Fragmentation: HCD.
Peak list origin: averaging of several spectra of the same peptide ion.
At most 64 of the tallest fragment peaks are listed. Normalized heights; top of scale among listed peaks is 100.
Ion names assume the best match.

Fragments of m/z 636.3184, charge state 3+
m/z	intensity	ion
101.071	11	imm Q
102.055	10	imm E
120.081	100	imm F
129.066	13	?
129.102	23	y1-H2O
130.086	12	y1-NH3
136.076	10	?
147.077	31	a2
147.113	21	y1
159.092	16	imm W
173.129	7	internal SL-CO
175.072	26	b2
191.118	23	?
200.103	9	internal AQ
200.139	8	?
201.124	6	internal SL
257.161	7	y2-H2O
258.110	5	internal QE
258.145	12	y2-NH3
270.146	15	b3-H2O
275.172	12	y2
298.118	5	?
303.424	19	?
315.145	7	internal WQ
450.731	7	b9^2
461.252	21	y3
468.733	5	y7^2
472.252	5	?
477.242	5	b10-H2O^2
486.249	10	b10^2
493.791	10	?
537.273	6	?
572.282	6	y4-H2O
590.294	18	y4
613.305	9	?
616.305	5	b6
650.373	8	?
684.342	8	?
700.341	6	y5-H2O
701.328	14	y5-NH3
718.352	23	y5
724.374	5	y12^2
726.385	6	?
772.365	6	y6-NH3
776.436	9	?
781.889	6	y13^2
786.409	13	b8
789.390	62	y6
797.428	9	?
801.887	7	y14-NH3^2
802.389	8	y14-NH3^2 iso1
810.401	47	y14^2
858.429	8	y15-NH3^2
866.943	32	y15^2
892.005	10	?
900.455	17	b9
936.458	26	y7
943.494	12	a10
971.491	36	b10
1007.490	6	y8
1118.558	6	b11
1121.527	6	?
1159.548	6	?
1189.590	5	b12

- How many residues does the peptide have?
  17 residues in total.

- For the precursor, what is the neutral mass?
  The value is 1905.933 Da, the product of (m/z − 1.00728) and 3.

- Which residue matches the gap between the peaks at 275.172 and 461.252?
  Delta = 186.080; match: tryptophan (W) (residue mass 186.079).

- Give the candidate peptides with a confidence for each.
  1) SSLGDRVANAFAQEWQK, 0.99

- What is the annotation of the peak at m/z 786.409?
  The peak at m/z 786.409 belongs to b8, i.e. the first 8 residues (SSLGDRVA), charge 1+.

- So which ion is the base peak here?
  m/z 120.081 is identified as imm F, representing the immonium ion of phenylalanine.

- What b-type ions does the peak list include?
  b2, b6, b8, b9, b10, b11 and b12.

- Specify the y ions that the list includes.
  y1, y2, y3, y4, y5, y6, y7, y8, y12, y13, y14 and y15.